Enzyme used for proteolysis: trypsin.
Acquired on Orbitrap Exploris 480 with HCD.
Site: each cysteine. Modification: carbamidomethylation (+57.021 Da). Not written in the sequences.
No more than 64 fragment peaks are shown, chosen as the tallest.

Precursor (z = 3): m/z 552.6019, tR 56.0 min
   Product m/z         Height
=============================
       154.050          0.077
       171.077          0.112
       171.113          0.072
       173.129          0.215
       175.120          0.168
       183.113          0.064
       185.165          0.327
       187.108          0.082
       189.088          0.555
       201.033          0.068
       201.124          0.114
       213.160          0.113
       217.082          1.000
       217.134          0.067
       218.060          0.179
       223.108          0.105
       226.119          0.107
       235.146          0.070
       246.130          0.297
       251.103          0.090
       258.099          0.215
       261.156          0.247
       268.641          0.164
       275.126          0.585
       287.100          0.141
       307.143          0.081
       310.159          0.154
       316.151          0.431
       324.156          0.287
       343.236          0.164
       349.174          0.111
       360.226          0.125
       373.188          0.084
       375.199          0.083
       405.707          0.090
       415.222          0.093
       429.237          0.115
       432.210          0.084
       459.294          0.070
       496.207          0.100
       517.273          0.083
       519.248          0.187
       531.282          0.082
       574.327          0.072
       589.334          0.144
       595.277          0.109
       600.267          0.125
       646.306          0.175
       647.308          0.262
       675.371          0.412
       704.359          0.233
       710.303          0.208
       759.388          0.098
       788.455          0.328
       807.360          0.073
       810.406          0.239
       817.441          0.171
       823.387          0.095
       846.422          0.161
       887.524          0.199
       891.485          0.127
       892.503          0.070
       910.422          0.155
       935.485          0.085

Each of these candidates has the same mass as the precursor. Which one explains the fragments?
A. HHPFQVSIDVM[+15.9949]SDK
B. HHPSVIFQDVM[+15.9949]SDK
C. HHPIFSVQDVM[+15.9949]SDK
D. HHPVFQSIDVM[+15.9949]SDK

HHPFQVSIDVM[+15.9949]SDK (A).

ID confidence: almost certain
Annotation: y3 (349.174) | y4 (496.207) | y5 (595.277) | y6 (710.303) | y7 (823.387) | y8 (910.422) | b2 (275.126) | b4 (519.248) | b5 (647.308) | b5^2 (324.156) | y4-64 (432.210) | y5-64 (531.282) | y6-64 (646.306) | y7-64 (759.388) | y8-64 (846.422)